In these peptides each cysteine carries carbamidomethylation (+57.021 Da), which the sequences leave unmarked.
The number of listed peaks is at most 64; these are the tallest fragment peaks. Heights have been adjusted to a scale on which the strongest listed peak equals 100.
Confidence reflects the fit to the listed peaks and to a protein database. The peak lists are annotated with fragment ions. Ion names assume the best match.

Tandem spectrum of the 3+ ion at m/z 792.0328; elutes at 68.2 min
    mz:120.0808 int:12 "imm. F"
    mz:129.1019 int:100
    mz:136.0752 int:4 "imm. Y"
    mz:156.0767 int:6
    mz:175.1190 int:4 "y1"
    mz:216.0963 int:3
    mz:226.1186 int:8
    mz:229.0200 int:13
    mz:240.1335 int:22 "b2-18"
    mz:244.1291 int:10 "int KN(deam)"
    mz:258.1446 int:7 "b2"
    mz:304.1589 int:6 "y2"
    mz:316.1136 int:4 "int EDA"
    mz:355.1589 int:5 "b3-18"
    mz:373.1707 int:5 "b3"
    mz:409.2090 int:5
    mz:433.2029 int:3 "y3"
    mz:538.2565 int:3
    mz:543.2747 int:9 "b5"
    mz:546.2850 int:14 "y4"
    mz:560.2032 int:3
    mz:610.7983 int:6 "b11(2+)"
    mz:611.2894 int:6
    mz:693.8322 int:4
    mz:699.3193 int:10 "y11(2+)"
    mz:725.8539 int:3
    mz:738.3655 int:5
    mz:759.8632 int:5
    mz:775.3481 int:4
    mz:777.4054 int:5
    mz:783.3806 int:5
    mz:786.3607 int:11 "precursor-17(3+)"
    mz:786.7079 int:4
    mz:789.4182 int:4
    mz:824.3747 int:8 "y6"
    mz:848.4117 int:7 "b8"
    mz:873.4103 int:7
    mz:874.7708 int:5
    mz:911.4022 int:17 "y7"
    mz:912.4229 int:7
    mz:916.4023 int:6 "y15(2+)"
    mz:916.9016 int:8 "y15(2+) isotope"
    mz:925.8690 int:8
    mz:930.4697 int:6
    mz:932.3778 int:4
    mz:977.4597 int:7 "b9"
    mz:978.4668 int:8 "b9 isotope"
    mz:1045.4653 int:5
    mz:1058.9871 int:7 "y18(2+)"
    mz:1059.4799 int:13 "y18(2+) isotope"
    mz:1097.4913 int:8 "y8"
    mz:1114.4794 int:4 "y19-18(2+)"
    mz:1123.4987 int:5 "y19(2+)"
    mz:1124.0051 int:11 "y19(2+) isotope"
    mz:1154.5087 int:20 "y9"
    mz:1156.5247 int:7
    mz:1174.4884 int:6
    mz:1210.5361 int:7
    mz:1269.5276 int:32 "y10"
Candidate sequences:
1. KEDAVSFAEKN(deam)GWSYDIEER, probability 0.99
PTMs: deamidation on N11; Bonds covered: 15 of 19; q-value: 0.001; From protein: NADH dehydrogenase [ubiquinone] iron-sulfur protein 4, mitochondrial (NDUFS4, O43181)

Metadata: Origin (species): Homo sapiens. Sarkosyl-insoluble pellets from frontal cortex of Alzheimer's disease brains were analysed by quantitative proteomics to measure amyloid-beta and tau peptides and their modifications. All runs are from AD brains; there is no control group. Sample details: material: frontal cortex; clinical group: Alzheimer's disease. Digestion enzyme: Lys-N. The peptide ions were fragmented by HCD; the mass spectrometer was Orbitrap Eclipse.